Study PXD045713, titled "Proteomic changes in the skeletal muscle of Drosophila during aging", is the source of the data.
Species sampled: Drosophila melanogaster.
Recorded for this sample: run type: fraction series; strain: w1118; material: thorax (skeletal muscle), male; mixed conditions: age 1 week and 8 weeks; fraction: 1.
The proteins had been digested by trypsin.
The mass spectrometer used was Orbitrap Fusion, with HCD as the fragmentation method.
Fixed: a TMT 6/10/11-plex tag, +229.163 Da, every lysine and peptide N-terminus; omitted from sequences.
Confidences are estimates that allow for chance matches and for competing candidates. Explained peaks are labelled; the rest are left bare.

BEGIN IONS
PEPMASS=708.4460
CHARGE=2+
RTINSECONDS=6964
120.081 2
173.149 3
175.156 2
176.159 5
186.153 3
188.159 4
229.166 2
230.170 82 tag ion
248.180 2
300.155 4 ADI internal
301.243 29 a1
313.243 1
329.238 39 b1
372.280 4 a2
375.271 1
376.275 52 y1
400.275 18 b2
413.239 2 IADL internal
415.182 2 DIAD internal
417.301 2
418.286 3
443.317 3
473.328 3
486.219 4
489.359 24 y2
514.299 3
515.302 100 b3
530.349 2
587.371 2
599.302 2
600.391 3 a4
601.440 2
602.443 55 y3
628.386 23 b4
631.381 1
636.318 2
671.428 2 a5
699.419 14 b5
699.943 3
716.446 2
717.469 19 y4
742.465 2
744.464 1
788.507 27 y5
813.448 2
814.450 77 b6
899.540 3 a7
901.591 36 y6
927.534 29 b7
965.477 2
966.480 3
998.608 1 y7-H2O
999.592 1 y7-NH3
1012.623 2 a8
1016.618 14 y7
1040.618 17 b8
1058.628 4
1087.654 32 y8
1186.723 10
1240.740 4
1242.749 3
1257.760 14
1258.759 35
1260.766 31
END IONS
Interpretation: VADIADLLK - 0.99
Modifications: only the fixed ones
Intensity explained: 81%
Backbone bonds with an ion: 8 of 8
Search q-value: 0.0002
Observed mass: 1414.877 Da
Order taken from the database: none